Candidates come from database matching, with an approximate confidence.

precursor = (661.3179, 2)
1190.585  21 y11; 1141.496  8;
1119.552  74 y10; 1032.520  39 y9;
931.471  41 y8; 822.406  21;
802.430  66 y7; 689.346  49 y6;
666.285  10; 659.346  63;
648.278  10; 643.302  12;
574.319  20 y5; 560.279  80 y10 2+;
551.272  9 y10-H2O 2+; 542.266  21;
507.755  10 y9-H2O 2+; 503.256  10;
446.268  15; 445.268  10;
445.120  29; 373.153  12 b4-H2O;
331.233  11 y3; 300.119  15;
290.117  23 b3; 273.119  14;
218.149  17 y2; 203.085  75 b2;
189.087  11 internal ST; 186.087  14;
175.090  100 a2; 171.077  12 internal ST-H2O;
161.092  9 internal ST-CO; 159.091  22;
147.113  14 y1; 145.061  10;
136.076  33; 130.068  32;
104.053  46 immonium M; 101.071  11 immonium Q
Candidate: MASTELDQDLAK [confident]
Modified residues: none
Chemical formula: C54H92N14O22S
Theoretical neutral mass: 1320.6231 Da
Intensity explained: 68%
Bond coverage: 10 of 11
Protein: Neurofascin (Nfasc, P97685)
Residues: 593-604
Measured neutral mass: 1320.621 Da

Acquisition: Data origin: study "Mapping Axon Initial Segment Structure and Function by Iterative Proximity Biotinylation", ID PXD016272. Source species: Rattus norvegicus. Sample details: strain: Sprague-Dawley; material: primary hippocampal neurons; extract: streptavidin pull-down of biotinylated proteins. Peptides were generated by digestion with trypsin. The data were collected using HCD fragmentation.